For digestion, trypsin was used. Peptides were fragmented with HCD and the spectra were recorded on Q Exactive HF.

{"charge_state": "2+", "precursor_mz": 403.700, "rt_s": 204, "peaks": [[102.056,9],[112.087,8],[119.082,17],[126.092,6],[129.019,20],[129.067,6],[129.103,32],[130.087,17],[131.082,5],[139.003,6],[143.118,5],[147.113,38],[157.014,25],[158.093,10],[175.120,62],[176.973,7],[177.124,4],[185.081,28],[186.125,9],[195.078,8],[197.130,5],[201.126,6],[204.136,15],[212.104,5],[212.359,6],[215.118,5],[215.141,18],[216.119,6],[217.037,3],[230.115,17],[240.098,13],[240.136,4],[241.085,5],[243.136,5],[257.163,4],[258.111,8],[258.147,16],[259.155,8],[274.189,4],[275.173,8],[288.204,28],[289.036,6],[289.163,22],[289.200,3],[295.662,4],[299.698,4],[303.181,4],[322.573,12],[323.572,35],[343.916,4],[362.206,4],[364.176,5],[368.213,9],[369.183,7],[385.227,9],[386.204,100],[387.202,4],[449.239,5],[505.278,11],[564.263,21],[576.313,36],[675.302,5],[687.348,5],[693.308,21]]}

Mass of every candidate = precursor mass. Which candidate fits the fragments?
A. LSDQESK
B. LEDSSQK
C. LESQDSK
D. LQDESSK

LEDSSQK, candidate B. Counting the matched b and y ions gives 3 for A, 7 for B, 4 for C and 2 for D.

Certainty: 99%
Marked peaks:
* 147.113 = y1
* 275.173 = y2
* 362.206 = y3
* 449.239 = y4
* 564.263 = y5
* 693.308 = y6
* 243.136 = b2
* 129.103 = y1-H2O
* 130.087 = y1-NH3
* 257.163 = y2-H2O
* 258.147 = y2-NH3
* 216.119 = y4-H2O 2+
* 675.302 = y6-H2O
* 215.141 = a2
* 102.056 = imm(E)